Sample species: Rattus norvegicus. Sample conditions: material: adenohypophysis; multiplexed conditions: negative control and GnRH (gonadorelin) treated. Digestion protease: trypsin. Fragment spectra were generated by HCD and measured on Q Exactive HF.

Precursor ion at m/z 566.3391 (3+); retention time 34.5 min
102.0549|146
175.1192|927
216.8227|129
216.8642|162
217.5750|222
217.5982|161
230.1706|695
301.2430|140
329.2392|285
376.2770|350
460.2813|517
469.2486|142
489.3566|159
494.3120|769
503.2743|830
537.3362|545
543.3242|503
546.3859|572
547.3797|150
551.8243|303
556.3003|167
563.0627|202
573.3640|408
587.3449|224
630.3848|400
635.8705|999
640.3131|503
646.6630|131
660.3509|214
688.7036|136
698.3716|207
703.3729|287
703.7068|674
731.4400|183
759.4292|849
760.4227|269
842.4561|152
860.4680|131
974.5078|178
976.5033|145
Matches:
- [+229.1629]-HGLPSTDTLGLK[+229.1629], 90%
Modifications: a TMT 6/10/11-plex tag on the N-terminus and a TMT 6/10/11-plex tag on K12
Elemental formula: C70[13C]8H131N17[15N]2O22
Calculated monoisotopic mass: 1695.9925 Da
Error: +1.7 ppm
Matched intensity: 17%
Source protein: Solute carrier family 12 member 4 (Slc12a4, Q63632)
Measured neutral mass: 1695.995 Da
Residues the ladder does not order: H1-L3, P4-D7, T8-L9
Fragment annotation: 376.2770 (y1) | 489.3566 (y2) | 546.3859 (y3) | 537.3362 (b3) | 469.2486 (b7^2) | 230.1706 (intact tag)